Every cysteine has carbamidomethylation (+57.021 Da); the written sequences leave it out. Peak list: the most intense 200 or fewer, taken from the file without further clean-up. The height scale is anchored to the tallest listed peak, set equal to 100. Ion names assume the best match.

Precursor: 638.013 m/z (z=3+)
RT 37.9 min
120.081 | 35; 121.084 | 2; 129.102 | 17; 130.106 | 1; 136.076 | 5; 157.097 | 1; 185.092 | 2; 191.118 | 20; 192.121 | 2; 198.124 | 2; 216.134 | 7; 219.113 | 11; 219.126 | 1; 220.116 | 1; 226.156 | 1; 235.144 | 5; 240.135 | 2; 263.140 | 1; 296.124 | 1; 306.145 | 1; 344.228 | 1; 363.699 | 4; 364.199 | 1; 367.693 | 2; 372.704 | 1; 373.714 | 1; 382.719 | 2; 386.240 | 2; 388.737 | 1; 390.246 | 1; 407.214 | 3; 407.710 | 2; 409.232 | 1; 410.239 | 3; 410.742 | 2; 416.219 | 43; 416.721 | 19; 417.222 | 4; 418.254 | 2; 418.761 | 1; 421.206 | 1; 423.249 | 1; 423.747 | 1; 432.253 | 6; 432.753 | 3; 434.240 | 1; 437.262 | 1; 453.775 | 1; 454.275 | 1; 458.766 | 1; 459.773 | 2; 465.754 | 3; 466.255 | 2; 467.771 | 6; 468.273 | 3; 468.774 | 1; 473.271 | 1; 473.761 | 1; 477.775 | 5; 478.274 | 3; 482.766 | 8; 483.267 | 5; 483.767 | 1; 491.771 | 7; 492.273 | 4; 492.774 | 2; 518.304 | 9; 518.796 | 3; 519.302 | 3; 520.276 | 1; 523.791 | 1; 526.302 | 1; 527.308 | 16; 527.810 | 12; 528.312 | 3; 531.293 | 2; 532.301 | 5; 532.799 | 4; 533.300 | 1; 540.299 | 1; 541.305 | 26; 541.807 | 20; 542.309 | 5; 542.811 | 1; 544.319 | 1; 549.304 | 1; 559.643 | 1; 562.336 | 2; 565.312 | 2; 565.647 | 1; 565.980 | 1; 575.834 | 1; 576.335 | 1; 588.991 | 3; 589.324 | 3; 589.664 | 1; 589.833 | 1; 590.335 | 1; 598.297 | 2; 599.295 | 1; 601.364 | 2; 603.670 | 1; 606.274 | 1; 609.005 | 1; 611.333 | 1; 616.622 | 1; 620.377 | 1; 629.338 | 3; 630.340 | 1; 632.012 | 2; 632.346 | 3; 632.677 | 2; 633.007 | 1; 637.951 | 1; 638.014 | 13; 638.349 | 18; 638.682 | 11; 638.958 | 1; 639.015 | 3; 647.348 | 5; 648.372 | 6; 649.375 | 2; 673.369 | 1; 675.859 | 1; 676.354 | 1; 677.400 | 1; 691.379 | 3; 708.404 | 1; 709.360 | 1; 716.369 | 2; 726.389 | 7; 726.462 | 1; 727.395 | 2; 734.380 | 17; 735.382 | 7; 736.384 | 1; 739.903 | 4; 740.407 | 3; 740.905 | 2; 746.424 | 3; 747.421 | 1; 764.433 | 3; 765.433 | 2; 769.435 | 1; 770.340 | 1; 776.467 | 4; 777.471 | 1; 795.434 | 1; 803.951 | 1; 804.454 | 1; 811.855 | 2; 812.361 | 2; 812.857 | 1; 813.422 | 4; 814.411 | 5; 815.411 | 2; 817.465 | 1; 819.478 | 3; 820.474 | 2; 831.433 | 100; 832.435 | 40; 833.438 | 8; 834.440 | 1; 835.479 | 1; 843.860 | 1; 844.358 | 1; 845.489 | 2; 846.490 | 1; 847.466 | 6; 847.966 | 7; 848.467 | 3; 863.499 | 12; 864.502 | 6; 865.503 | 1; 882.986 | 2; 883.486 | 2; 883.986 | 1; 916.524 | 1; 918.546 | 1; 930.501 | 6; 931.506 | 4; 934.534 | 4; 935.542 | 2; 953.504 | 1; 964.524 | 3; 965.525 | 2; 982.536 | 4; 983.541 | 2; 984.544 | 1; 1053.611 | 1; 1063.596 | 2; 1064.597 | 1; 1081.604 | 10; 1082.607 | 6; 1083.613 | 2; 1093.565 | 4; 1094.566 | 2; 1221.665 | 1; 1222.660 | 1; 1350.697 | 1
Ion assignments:
- 390.25: y3 +RKS
- 518.30: y4 +Q
- 647.35: y5 +E
- 734.38: y6 +S
- 367.69: y6 2+
- 831.43: y7 +P
- 416.22: y7 2+
- 930.50: y8 +V
- 465.75: y8 2+
- 1093.57: y9 +Y
- 1221.67: y10 +K
- 611.33: y10 2+
- 1350.70: y11 +E
- 675.86: y11 2+
- 739.90: y12 2+ +K
- 803.95: y13 2+ +K
- 847.47: y14 2+ +S
- 565.31: y14 3+
- 882.99: y15 2+ +A
- 588.99: y15 3+
- 219.11: b2 +FA
- 306.15: b3 +S
- 434.24: b4 +K
- 562.34: b5 +K
- 691.38: b6 +E
- 819.48: b7 +K
- 410.24: b7 2+
- 982.54: b8 +Y
- 491.77: b8 2+
- 1081.60: b9 +V
- 541.31: b9 2+
- 216.13: y2-H2O
- 629.34: y5-H2O
- 716.37: y6-H2O
- 813.42: y7-H2O
- 814.41: y7-NH3
- 407.21: y7-H2O 2+
- 407.71: y7-NH3 2+
- 795.43: y13-NH3 2+
- 544.32: b5-H2O
- 673.37: b6-H2O
- 964.52: b8-H2O
- 482.77: b8-H2O 2+
- 1063.60: b9-H2O
- 532.30: b9-H2O 2+
- 191.12: a2
- 1053.61: a9
- 632.01: prec-H2O 3+
- 638.01: prec 3+
- 157.10: internal PS-CO
- 185.09: internal PS
- 235.14: internal YV-CO
- 263.14: internal YV
- 344.23: internal SKK
- 386.24: internal KKE
- 421.21: internal EKY
- 473.27: internal SKKE
- 520.28: internal EKYV
- 549.30: internal KEKY
- 598.30: internal PSEQR
- 726.39: internal PSEQRK
- 120.08: imm. F
- 136.08: imm. Y
- 121.08: imm. F isotope
- 192.12: a2 isotope
- 220.12: b2 isotope
- 410.74: b7 2+ isotope
- 416.72: y7 2+ isotope
- 417.22: y7 2+ 2nd isotope
- 466.26: y8 2+ isotope
- 483.27: b8-H2O 2+ isotope
- 483.77: b8-H2O 2+ 2nd isotope
- 492.27: b8 2+ isotope
- 492.77: b8 2+ 2nd isotope
- 532.80: b9-H2O 2+ isotope
- 533.30: b9-H2O 2+ 2nd isotope
- 541.81: b9 2+ isotope
- 542.31: b9 2+ 2nd isotope
- 542.81: b9 2+ 3rd isotope
- 565.65: y14 3+ isotope
- 565.98: y14 3+ 2nd isotope
- 589.32: y15 3+ isotope
- 589.66: y15 3+ 2nd isotope
- 599.30: internal PSEQR isotope
- 630.34: y5-H2O isotope
- 632.35: prec-H2O 3+ isotope
- 632.68: prec-H2O 3+ 2nd isotope
- 633.01: prec-H2O 3+ 3rd isotope
- 638.35: prec 3+ isotope
- 638.68: prec 3+ 2nd isotope
- 639.02: prec 3+ 3rd isotope
- 676.35: y11 2+ isotope
- 727.40: internal PSEQRK isotope
- 735.38: y6 isotope
- 736.38: y6 2nd isotope
- 740.41: y12 2+ isotope
- 740.91: y12 2+ 2nd isotope
- 804.45: y13 2+ isotope
- 815.41: y7-NH3 isotope
- 820.47: b7 isotope
- 832.44: y7 isotope
- 833.44: y7 2nd isotope
- 834.44: y7 3rd isotope
- 847.97: y14 2+ isotope
- 848.47: y14 2+ 2nd isotope
- 883.49: y15 2+ isotope
- 883.99: y15 2+ 2nd isotope
- 931.51: y8 isotope
- 965.53: b8-H2O isotope
- 983.54: b8 isotope
- 984.54: b8 2nd isotope
- 1064.60: b9-H2O isotope
- 1082.61: b9 isotope
- 1083.61: b9 2nd isotope
- 1094.57: y9 isotope
- 1222.66: y10 isotope
Call: FASKKEKYVPSEQRKS
Est. probability: 0.99
Mods: none; Intensity explained: 77%; Organism: Trichoplusia ni; Residues the ladder does not order: R14-S16

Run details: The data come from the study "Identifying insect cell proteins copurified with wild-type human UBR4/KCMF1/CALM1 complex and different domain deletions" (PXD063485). The sample was sourced from Trichoplusia ni. Recorded for this sample: strain: High Five cells; material: purified recombinant human UBR4/KCMF1/CALM1 complex with copurified insect proteins; extract: HisTrap affinity and size-exclusion purification. Digestion protease: Asp-N. Peptides were fragmented with HCD and the spectra were recorded on Orbitrap Exploris 480.